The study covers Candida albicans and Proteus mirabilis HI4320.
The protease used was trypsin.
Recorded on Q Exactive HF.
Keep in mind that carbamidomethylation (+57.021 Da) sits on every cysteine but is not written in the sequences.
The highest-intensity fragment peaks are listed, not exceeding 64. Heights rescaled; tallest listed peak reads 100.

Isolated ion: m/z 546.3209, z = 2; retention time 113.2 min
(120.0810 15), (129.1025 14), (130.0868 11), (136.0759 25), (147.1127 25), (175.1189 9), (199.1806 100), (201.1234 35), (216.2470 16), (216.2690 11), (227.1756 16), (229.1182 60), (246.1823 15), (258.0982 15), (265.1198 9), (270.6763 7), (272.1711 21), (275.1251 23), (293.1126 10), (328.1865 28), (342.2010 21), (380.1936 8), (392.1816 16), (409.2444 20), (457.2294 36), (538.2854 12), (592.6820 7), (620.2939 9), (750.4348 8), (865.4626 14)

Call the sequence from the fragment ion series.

With a charge of 2+, the precursor at m/z 546.3209 amounts to 1090.627 Da as a neutral molecule.

Here is the y series, read from the C-terminus and starting from water plus a proton (19.018):
y1 147.1127: +128.0949 = K
y2 246.1823: +99.0696 = V
y3 409.2444: +163.0621 = Y
y4 538.2854: +129.0410 = E
y6 750.4348: +212.1494 = possibly L/I + V
y7 865.4626: +115.0278 = D
Difference between MH+ and the last y ion: 226.17 = tentatively L/I + L/I

b fragments, read from the N-terminus, starting with one proton (1.007):
b2 227.1756: +226.1683 = tentatively L/I + L/I
b3 342.2010: +115.0254 = D

Putting the steps together: <226.1683>D<212.1494>EYVK. This is not a full sequence.

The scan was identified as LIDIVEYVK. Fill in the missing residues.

226.1683 Da is LI, whose residues add up to 226.168.
212.1494 Da is IV, whose residues add up to 212.152.
Total: 1090.627 Da calculated, 1090.627 Da from the precursor.

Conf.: near certain
Interpreted peaks:
129.1025  y1-H2O+
130.0868  y1-NH3+
136.0759  imm Y
147.1127  y1+
199.1806  a2+
201.1234  internal ID-CO
227.1756  b2+
229.1182  internal ID
246.1823  y2+
265.1198  internal EY-CO
293.1126  internal EY
328.1865  internal DIV
342.2010  b3+
392.1816  internal VEY
409.2444  y3+
457.2294  internal DIVE
538.2854  y4+
750.4348  y6+
865.4626  y7+